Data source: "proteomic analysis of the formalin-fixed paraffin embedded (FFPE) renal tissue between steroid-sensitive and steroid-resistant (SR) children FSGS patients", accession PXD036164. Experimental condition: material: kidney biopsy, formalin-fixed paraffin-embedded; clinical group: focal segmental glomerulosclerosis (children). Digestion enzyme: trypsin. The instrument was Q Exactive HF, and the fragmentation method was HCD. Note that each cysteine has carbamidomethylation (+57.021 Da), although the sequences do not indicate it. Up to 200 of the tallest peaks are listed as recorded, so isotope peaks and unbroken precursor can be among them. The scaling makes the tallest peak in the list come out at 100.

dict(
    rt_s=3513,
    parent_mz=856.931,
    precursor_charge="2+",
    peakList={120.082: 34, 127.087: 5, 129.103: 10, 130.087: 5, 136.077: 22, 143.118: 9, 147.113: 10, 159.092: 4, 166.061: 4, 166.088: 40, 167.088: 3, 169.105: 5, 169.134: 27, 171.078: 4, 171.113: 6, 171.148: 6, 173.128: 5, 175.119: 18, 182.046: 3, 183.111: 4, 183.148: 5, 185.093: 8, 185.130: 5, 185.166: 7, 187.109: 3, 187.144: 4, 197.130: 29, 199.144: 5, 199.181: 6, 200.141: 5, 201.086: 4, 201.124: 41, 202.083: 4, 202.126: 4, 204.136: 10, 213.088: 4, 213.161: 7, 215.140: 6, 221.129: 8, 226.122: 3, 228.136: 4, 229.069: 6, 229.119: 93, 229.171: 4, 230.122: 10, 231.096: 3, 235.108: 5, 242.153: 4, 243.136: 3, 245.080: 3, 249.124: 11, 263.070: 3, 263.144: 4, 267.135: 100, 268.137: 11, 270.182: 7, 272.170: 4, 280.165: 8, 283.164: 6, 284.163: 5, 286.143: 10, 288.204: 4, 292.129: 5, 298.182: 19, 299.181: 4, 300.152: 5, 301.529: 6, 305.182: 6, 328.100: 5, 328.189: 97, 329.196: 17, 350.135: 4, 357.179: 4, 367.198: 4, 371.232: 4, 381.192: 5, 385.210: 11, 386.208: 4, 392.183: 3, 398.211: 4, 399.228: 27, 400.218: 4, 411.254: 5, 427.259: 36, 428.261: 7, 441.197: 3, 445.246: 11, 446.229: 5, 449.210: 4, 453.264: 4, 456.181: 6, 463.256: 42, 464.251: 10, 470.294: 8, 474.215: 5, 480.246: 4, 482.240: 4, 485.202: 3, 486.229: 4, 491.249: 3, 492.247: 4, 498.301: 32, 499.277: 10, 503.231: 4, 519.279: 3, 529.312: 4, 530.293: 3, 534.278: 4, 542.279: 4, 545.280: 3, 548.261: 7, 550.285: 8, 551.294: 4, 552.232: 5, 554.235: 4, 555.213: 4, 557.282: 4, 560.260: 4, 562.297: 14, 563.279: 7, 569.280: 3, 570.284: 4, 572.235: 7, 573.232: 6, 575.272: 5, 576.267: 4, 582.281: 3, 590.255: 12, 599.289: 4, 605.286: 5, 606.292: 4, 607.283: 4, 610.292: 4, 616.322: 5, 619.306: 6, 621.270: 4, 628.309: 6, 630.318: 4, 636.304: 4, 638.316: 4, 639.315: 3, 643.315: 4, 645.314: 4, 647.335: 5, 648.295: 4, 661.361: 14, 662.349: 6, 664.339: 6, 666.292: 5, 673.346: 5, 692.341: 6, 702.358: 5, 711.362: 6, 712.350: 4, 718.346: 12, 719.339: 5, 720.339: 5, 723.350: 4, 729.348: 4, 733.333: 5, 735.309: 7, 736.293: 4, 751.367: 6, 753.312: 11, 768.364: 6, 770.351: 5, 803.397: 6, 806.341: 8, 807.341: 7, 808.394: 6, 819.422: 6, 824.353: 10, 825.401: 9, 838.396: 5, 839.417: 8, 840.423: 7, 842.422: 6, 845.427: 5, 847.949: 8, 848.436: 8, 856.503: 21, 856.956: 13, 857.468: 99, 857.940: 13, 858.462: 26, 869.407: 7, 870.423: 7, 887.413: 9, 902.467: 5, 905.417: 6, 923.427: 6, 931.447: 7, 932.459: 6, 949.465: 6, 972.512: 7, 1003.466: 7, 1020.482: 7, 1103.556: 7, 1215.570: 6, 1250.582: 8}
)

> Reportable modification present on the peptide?
No, nothing to report.

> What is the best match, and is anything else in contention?
1) DLVVAYGTTENSPVTF (almost certain)

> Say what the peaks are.
166.088  y1 +F
267.135  y2 +T
463.256  y4 +PV
550.285  y5 +S
664.339  y6 +N
1215.570  y11
229.119  b2 +DL
328.189  b3 +V
427.259  b4 +V
498.301  b5 +A
661.361  b6 +Y
819.422  b8 +GT
1250.582  b12
249.124  y2-H2O
445.246  y4-H2O
902.467  b9-H2O
201.124  a2
143.118  internal VA-CO
169.134  internal PV-CO
171.113  internal VA
185.093  internal SP
185.166  internal LV-CO
197.130  internal PV
199.144  internal VV
202.083  internal NS
213.161  internal LV
235.108  internal AY
270.182  internal VVA
284.163  internal SPV
292.129  internal AYG
385.210  internal SPVT
120.082  Imm-F
136.077  Imm-Y
202.126  a2 M+1
230.122  b2 M+1
268.137  y2 M+1
428.261  b4 M+1

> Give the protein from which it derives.
Medium-chain acyl-CoA ligase ACSF2, mitochondrial (ACSF2, Q96CM8), residues 403 to 418.